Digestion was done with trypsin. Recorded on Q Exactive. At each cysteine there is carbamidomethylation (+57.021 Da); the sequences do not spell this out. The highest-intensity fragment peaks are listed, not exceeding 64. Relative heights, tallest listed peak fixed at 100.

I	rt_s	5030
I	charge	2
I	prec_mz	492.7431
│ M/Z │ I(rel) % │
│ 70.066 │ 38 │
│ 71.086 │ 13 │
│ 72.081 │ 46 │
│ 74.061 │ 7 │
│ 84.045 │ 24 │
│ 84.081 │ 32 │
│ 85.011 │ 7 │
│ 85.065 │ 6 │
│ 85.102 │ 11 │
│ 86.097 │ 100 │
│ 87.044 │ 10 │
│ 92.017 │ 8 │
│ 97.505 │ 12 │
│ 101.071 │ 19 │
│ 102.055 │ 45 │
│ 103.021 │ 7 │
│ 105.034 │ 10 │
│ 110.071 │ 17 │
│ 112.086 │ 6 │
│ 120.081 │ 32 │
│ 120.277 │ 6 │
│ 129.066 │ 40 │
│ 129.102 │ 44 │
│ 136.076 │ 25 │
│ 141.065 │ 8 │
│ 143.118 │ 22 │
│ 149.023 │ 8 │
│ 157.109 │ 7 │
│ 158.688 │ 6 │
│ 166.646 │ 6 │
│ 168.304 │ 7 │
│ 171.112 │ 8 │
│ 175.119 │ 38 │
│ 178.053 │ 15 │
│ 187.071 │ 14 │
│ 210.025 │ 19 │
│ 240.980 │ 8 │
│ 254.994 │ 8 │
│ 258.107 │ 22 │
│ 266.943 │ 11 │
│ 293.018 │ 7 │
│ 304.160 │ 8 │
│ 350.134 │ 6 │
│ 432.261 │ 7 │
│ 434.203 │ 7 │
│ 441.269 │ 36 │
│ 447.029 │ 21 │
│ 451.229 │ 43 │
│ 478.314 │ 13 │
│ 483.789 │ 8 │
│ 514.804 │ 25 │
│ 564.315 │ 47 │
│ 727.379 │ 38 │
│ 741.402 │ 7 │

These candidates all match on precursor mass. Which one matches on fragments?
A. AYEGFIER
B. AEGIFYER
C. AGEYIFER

The answer is C. Looking at matched b and y ions, we get 3 for A, 4 for B and 7 for C.

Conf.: very strong
Peaks accounted for: y1 = 175.119 | y2 = 304.160 | y3 = 451.229 | y4 = 564.315 | y5 = 727.379 | b2 = 129.066 | b3 = 258.107 | y1-H2O = 157.109 | y3-NH3 = 434.203 | a2 = 101.071 | int. GE = 187.071 | int. GEY = 350.134 | immonium E-H2O = 84.045 | immonium L/I = 86.097 | immonium E = 102.055 | immonium R-NH3 = 112.086 | immonium F = 120.081 | immonium Y = 136.076